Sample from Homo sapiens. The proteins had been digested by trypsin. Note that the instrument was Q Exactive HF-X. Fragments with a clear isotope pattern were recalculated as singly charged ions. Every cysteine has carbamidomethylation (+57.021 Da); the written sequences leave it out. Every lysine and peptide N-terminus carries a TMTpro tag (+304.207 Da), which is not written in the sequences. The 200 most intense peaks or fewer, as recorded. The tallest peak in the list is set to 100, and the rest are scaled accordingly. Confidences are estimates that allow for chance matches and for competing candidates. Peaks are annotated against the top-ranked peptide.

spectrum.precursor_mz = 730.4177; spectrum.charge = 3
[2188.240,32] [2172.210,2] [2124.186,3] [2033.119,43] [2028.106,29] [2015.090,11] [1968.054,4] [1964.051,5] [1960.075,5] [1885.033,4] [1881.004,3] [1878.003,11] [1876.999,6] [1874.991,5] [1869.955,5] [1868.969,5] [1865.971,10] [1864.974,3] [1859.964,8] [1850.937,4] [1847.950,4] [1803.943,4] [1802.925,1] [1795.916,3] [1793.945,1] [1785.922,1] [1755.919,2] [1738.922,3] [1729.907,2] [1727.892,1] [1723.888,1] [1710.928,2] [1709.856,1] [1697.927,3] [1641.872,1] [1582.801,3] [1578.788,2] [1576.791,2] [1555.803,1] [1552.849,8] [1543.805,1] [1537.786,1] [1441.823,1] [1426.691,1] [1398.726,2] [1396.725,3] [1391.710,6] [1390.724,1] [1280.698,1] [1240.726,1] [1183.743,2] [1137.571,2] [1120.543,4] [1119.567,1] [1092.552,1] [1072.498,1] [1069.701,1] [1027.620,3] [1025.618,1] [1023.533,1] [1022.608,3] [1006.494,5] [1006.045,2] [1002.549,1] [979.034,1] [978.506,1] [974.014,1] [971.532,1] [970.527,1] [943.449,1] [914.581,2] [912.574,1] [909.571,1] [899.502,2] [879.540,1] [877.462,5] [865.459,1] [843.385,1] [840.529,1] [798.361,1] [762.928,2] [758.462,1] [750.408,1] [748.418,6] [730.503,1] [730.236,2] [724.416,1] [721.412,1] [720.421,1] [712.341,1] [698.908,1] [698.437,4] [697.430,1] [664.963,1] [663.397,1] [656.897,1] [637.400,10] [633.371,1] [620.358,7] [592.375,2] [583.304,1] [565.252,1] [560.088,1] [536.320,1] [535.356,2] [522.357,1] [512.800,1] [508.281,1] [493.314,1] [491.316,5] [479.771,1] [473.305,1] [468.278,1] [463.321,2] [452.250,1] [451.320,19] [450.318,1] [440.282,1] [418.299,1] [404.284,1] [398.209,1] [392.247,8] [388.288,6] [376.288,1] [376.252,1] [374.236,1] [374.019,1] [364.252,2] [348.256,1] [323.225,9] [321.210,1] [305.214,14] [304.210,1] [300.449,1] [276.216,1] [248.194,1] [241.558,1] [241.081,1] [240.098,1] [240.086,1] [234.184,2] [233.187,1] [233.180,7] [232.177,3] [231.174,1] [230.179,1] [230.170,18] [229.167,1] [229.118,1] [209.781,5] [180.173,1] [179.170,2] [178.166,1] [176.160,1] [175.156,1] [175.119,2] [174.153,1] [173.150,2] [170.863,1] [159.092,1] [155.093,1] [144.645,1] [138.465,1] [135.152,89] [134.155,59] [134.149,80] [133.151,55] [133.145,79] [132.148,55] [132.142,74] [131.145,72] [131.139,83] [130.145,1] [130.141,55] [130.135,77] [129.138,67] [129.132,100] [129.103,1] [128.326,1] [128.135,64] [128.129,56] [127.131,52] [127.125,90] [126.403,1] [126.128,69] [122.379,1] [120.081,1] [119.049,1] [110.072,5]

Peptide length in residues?
10 residues in total.

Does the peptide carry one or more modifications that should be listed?
No, there is none to report.

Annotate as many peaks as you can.
451.32 y1
637.40 y2
1069.70 y3
535.36 y3++
1183.74 y4
592.38 y4++
656.90 y5++
1441.82 y6
721.41 y6++
899.50 y9++
392.25 b1
491.32 b2
620.36 b3
748.42 b4
877.46 b5
1006.49 b6
1120.54 b7
1552.85 b8
1738.92 b9
473.31 b2-H2O
364.25 a1
463.32 a2
720.42 a4
978.51 a6
1092.55 a7
1710.93 a9
724.42 parent-H2O+++
159.09 imm(W)
305.21 intact tag
126.13 tag reporter
127.13 tag reporter
127.13 tag reporter
128.13 tag reporter
128.14 tag reporter
129.13 tag reporter
129.14 tag reporter
130.14 tag reporter
130.14 tag reporter
130.15 tag reporter
131.14 tag reporter
131.15 tag reporter
132.14 tag reporter
132.15 tag reporter
133.15 tag reporter
133.15 tag reporter
134.15 tag reporter
134.16 tag reporter
135.15 tag reporter

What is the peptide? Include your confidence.
SVEQEENKWK, very strong

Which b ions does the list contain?
b1, b2, b3, b4, b5, b6, b7, b8 and b9.

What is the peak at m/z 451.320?
The identity of the m/z 451.320 peak is y1: the last residue (K), charge 1+.

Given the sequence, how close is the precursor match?
The theoretical value, m/z 730.4176, yields a relative error of +0.1 ppm.